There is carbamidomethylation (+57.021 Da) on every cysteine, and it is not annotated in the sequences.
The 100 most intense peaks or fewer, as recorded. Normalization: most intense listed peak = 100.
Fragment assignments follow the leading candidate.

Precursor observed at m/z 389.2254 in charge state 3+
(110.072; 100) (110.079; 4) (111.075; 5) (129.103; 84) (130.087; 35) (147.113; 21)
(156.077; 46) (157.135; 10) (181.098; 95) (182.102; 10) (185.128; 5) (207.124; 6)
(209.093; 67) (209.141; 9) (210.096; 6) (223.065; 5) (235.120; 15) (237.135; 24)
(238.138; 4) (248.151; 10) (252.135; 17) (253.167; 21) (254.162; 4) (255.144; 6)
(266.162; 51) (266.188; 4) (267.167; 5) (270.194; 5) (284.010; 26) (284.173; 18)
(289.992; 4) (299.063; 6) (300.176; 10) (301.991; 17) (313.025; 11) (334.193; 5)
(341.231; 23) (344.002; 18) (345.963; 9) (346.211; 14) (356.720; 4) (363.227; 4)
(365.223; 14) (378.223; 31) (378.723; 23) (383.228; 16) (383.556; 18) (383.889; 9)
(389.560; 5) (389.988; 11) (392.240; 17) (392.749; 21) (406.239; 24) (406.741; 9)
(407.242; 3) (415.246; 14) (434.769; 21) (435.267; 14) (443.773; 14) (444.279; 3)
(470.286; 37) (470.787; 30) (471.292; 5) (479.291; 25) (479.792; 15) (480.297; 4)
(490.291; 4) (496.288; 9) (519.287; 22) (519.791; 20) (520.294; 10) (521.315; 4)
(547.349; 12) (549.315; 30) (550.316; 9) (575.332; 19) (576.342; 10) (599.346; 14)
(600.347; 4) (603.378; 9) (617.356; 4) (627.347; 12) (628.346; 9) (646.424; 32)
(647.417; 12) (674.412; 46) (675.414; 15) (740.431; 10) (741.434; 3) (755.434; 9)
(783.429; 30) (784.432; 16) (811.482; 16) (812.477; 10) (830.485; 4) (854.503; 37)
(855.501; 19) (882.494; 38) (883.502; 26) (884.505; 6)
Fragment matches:
  110.072 immonium H
  111.075 immonium H+i
  129.103 y1-H2O
  130.087 y1-NH3
  147.113 y1
  181.098 a2
  182.102 a2+i
  209.093 b2
  210.096 b2+i
  252.135 a3
  266.162 y2-H2O
  267.167 y2-H2O+i
  284.173 y2
  341.231 int(ALR)
  443.773 y7(2+)
  444.279 y7(2+)+i
  479.291 y8(2+)
  479.792 y8(2+)+i
  480.297 y8(2+)+2i
  490.291 int(RPHV)
  549.315 b5
  550.316 b5+i
  617.356 y5
  755.434 a7
  783.429 b7
  784.432 b7+i
  854.503 a8
  855.501 a8+i
  882.494 b8
  883.502 b8+i
  884.505 b8+2i
Shortlist:
- [-17.0265]-QPALRPHVHK (firm, 99%)
PTMs: cyclisation to pyroglutamate on the N-terminus
Elemental formula: C53H84N18O12
Explained intensity: 47%
Neutral mass: 1164.654 Da
Order not shown by the fragments: Q1-P2, L4-R5, P6-H7

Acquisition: Taxonomy: Homo sapiens. Peptides were generated by digestion with trypsin. MS/MS fragmentation: HCD.